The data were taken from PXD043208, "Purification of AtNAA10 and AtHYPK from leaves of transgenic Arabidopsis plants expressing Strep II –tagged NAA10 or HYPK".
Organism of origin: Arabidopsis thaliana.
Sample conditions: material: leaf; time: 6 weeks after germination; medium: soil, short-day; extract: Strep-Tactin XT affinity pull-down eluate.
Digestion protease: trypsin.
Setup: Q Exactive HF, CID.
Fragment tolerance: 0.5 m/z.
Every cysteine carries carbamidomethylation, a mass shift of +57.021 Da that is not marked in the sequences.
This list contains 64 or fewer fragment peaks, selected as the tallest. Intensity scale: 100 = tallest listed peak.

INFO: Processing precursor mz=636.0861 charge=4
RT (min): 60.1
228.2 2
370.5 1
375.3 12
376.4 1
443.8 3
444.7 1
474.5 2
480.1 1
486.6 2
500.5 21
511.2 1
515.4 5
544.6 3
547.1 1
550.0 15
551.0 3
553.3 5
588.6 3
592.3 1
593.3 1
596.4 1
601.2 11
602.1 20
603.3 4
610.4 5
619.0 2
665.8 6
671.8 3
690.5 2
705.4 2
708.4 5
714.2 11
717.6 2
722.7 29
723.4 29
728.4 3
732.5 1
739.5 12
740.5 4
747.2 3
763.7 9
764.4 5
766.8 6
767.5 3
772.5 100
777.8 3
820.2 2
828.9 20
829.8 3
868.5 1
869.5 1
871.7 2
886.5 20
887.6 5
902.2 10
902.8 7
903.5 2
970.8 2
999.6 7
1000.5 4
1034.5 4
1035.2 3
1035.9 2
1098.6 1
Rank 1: INPADVEFIVNELEIEKNVAER
Confidence in the match: high, 99%
Modified residues: none; Molecular formula: C112H181N29O38; Calculated mass: 2540.3122 Da; Precursor error: +1.2 ppm; Backbone bonds with an ion: 9 of 21; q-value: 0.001; Stretches of unproven order: I1-V6, N11-E12, E14-N18, A20-R22
Fragment annotation:
y3	375.3
y9++	544.6
y10++	601.2
y12++	722.7
y14++	828.9
y15++	902.2
y15+++	602.1
b6	610.4
b7	739.5
b8	886.5
b9	999.6
b9++	500.5
b10++	550.0
b18++	1034.5
y3 13C	376.4
b7 13C	740.5
b8 13C	887.6
b9 13C	1000.5